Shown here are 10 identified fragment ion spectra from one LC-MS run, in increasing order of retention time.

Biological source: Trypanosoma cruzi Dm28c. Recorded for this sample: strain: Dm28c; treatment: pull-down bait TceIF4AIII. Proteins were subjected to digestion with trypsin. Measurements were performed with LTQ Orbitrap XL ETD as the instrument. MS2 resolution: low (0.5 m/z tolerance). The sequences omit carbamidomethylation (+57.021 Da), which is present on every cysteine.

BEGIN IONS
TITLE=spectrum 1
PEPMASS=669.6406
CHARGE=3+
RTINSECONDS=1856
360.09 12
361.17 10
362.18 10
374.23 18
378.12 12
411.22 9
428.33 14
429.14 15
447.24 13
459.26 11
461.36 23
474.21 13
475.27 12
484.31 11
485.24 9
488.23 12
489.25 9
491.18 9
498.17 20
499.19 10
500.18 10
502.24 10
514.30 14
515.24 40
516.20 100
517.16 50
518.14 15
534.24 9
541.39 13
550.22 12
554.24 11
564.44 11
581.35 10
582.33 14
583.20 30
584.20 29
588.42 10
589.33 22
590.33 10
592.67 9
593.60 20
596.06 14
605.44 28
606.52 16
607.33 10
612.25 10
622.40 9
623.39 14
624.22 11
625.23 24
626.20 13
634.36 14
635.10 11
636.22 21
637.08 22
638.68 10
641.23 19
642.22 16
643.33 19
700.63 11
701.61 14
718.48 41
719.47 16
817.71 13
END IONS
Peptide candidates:
* KADNTIEMDDGVEQSGAAR [strong]
Fragment matches: 374.23 = y(4), 461.36 = y(5) +S, 589.33 = y(6) +Q, 718.48 = y(7) +E, 429.14 = b(4), 643.33 = b(6) +TI, 596.06 = b(11)²⁺, 590.33 = y(6) 13C, 719.47 = y(7) 13C

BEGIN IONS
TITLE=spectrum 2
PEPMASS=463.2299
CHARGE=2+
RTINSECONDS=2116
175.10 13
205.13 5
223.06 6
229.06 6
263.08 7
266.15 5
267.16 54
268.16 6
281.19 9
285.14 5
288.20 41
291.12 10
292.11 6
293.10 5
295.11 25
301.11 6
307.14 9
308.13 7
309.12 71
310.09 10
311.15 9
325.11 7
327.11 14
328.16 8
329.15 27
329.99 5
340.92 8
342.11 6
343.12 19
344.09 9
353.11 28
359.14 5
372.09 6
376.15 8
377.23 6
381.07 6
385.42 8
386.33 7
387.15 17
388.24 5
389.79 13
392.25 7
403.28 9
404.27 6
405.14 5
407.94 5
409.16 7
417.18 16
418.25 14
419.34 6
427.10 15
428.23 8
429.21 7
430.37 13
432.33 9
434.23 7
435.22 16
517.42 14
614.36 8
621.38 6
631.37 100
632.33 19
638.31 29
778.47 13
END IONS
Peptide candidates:
* FFNNDIR [very strong]
Fragment matches: 175.10 = y(1) +R, 288.20 = y(2) +I, 403.28 = y(3) +D, 517.42 = y(4) +N, 631.37 = y(5) +N, 778.47 = y(6) +F, 389.79 = y(6)²⁺, 295.11 = b(2) +FF, 409.16 = b(3) +N, 638.31 = b(5) +ND, 614.36 = y(5)-NH3, 392.25 = b(3)-NH3, 267.16 = a(2), 632.33 = y(5) 13C

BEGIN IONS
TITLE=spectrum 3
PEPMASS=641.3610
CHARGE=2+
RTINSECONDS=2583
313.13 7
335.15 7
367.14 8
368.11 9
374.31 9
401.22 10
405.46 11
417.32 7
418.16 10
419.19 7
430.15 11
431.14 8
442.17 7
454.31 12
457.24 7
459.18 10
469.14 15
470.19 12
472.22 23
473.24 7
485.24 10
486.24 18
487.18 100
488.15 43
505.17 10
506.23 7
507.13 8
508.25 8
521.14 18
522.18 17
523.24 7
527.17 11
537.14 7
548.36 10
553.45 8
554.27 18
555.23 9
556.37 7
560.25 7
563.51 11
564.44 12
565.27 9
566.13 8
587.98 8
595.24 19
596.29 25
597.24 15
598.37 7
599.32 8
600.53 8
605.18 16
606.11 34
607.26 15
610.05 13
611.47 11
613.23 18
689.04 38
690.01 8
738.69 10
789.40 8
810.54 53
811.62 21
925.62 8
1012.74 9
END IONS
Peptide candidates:
* APTSDPILLQAR [very strong]
Fragment matches: 374.31 = y(3) +QAR, 487.18 = y(4) +L, 810.54 = y(7) +PIL, 925.62 = y(8) +D, 1012.74 = y(9) +S, 606.11 = y(11)²⁺ +PT, 472.22 = b(5), 454.31 = b(5)-H2O or y(8)-H2O²⁺, 473.24 = b(5) 13C, 488.15 = y(4) 13C, 811.62 = y(7) 13C

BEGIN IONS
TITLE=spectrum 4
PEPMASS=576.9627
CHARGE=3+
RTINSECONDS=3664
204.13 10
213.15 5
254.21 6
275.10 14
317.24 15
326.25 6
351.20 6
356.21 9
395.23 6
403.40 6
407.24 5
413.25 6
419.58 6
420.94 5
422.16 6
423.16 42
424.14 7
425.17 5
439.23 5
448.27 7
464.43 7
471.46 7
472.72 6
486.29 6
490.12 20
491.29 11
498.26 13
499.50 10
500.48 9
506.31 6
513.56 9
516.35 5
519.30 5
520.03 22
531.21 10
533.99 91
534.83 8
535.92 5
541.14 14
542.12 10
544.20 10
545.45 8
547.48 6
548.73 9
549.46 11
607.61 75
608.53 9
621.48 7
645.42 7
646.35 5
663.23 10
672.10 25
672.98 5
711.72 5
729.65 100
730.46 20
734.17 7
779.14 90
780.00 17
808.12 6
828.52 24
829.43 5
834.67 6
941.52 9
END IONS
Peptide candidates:
* ATVDEFPVCIHVVSR [very strong]
Fragment matches: 533.99 = y(9)²⁺, 607.61 = y(10)²⁺ +F, 672.10 = y(11)²⁺ +E, 729.65 = y(12)²⁺ +D, 779.14 = y(13)²⁺ +V, 516.35 = b(5), 663.23 = b(6) +F, 254.21 = b(3)-H2O, 498.26 = b(5)-H2O, 356.21 = y(9)³⁺ or y(6)²⁺

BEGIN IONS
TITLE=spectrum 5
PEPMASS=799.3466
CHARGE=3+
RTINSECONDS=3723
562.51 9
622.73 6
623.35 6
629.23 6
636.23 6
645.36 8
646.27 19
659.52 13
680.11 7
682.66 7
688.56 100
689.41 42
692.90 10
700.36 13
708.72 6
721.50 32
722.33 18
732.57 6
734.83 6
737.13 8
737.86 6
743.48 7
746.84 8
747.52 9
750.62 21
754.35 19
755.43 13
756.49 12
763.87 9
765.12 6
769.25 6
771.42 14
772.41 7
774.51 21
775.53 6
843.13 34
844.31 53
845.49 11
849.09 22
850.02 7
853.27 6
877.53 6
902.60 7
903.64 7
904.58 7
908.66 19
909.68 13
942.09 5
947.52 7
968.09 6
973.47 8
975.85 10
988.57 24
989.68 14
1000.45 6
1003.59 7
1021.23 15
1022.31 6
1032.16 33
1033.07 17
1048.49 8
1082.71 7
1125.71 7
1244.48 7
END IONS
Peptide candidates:
* FSVSCMHGDMPQAERDEIMR [strong]
Fragment matches: 1244.48 = y(10), 622.73 = y(10)²⁺, 774.51 = y(13)²⁺ +GDM, 843.13 = y(14)²⁺ +H, 562.51 = y(14)³⁺, 908.66 = y(15)²⁺ +M, 988.57 = y(16)²⁺ +C, 659.52 = y(16)³⁺, 1032.16 = y(17)²⁺ +S, 721.50 = y(18)³⁺ +V, 750.62 = y(19)³⁺ +S, 1021.23 = b(9), 645.36 = y(5)-H2O, 646.27 = y(5)-NH3, 688.56 = y(11)²⁺ or y(17)³⁺, 1022.31 = b(9) 13C

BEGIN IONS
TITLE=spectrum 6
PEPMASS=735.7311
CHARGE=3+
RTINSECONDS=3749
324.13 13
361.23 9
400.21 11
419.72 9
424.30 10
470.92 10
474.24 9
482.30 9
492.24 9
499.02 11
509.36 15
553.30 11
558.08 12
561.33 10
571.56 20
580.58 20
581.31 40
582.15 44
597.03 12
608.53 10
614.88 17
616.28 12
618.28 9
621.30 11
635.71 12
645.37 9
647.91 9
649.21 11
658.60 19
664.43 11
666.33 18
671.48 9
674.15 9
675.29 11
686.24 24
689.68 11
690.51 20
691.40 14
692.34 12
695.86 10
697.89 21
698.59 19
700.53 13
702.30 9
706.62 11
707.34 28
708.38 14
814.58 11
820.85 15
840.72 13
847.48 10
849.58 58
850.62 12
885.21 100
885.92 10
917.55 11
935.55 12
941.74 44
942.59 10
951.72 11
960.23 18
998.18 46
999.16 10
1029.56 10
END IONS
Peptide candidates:
* IPLIAGGVNAGEDQFQIVHAR [strong]
Fragment matches: 482.30 = y(4), 820.85 = y(15)²⁺, 849.58 = y(16)²⁺ +G, 885.21 = y(17)²⁺ +A, 941.74 = y(18)²⁺ +I, 998.18 = y(19)²⁺ +L, 324.13 = b(3) +IPL

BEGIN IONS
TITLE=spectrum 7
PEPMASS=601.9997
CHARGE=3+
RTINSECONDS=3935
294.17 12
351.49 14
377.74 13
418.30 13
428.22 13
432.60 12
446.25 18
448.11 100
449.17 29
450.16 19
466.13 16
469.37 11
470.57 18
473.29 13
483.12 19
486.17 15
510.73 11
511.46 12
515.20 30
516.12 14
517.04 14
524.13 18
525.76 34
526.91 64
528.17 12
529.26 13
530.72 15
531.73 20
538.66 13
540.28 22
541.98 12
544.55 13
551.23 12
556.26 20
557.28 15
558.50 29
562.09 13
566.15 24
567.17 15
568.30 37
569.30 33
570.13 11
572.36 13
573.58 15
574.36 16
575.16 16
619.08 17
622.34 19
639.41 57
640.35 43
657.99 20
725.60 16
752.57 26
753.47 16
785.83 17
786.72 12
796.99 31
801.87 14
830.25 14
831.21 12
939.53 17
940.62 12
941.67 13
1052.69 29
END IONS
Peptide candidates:
* KGETLPVVDLLANGYSK [strong]
Fragment matches: 568.30 = y(5), 639.41 = y(6) +A, 752.57 = y(7) +L, 540.28 = y(10)²⁺ +VDL, 529.26 = b(5), 725.60 = b(7) +PV, 939.53 = b(9) +VD, 470.57 = b(9)²⁺, 1052.69 = b(10) +L, 526.91 = b(10)²⁺, 619.08 = b(12)²⁺ +LA, 622.34 = y(6)-NH3, 511.46 = b(5)-H2O, 753.47 = y(7) 13C, 940.62 = b(9) 13C

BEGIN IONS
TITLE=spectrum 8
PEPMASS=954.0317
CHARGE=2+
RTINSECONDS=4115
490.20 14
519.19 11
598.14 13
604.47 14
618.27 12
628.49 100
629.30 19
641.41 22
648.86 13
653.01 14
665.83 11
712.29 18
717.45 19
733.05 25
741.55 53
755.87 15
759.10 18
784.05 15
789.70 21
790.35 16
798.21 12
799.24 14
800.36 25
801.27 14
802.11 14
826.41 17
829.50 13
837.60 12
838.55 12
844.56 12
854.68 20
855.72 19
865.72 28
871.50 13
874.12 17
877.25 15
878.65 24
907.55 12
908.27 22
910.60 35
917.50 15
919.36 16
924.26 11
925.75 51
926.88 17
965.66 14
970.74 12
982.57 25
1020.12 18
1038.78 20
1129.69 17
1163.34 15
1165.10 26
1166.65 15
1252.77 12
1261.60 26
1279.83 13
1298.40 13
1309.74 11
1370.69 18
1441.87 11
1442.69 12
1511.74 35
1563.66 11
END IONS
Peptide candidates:
* SIAADSPLNIALLPEQVR [strong]
Fragment matches: 628.49 = y(5), 741.55 = y(6) +L, 854.68 = y(7) +L, 925.75 = y(8) +A, 1038.78 = y(9) +I, 910.60 = y(17)²⁺, 982.57 = b(10), 1166.65 = b(12) +AL, 1279.83 = b(13) +L, 837.60 = y(7)-NH3, 965.66 = b(10)-NH3, 629.30 = y(5) 13C, 926.88 = y(8) 13C

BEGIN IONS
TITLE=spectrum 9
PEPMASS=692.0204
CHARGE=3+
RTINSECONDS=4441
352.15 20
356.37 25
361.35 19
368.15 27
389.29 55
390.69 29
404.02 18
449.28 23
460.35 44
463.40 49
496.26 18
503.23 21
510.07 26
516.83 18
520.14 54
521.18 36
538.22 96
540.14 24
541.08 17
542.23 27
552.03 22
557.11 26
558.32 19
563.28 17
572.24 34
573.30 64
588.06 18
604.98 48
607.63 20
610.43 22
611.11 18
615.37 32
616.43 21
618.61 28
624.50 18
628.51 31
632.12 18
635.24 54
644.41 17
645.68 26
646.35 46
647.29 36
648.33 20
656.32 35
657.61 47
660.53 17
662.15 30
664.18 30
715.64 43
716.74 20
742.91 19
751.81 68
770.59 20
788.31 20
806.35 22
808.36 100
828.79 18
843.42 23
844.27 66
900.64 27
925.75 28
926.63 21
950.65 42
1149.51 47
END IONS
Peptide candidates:
* VGTCGSPFPDMPLAALAITR [strong]
Fragment matches: 389.29 = y(3) +ITR, 460.35 = y(4) +A, 573.30 = y(5) +L, 644.41 = y(6) +A, 925.75 = y(9) +PLA, 463.40 = y(9)²⁺, 635.24 = y(12)²⁺ +PDM, 806.35 = b(8), 510.07 = b(10)²⁺ +PD, 1149.51 = b(11) +M, 751.81 = b(15)²⁺, 808.36 = b(16)²⁺ +L, 843.42 = b(17)²⁺ +A, 950.65 = b(19)²⁺ +IT, 715.64 = y(7) or b(14)²⁺

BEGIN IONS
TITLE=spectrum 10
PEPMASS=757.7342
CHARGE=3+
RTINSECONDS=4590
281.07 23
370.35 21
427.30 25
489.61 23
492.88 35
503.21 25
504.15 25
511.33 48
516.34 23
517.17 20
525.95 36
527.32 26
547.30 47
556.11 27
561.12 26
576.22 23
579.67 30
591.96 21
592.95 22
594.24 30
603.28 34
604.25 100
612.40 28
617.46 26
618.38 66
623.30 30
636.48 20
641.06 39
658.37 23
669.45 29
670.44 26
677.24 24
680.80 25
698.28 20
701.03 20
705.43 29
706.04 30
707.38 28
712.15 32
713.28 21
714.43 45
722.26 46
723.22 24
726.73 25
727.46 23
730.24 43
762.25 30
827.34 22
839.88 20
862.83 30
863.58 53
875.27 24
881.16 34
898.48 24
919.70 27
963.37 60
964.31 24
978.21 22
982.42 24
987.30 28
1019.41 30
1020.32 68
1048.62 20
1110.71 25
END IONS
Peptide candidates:
* AAGVIVSESPAQLGELMAEAISK [strong]
Fragment matches: 547.30 = y(5), 618.38 = y(6) +A, 1048.62 = y(10), 680.80 = y(13)²⁺ +AQL, 881.16 = y(17)²⁺, 987.30 = y(19)²⁺ +IV, 511.33 = b(6), 727.46 = b(8) +SE, 982.42 = b(11) +SPA, 1110.71 = b(12) +Q, 556.11 = b(12)²⁺, 612.40 = b(13)²⁺ +L, 641.06 = b(14)²⁺ +G, 705.43 = b(15)²⁺ +E, 762.25 = b(16)²⁺ +L, 827.34 = b(17)²⁺ +M, 963.37 = b(20)²⁺ +AEA, 1019.41 = b(21)²⁺ +I, 862.83 = b(18)²⁺ or y(8)